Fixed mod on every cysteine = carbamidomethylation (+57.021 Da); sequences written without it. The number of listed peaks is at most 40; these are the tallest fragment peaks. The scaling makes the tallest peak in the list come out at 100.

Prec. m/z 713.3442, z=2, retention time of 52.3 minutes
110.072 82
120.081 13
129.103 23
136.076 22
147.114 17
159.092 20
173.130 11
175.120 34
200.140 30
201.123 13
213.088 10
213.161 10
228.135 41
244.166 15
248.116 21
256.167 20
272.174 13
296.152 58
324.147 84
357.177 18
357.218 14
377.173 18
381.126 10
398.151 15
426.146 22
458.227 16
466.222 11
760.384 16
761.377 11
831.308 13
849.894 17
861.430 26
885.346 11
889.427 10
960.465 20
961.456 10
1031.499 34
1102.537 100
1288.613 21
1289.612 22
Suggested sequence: HWAAAQSQ(deam)CLPR (0.60); else HWAAAQ(deam)SQCLPR (0.40)
The doubt is over which residue is modified.
Source protein: GDH/6PGL endoplasmic bifunctional protein (H6PD, O95479); Position in protein: 385-396; Species: Homo sapiens; Measured neutral mass: 1424.674 Da
Fragment matches (top candidate): immonium H = 110.072 | immonium W = 159.092 | y1 = 175.120 | y2 = 272.174 | a2 = 296.152 | b2 = 324.147 | b3-H2O = 377.173 | b4 = 466.222 | y7 = 889.427 | y8 = 960.465 | y9 = 1031.499 | y10 = 1102.537 | y11 = 1288.613 | y11 isotope = 1289.612

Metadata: This sample is of Homo sapiens origin. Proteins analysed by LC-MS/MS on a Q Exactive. Sample conditions: method: Q Exactive, LC-MS/MS. Protein digestion was performed with trypsin. Acquired with HCD fragmentation.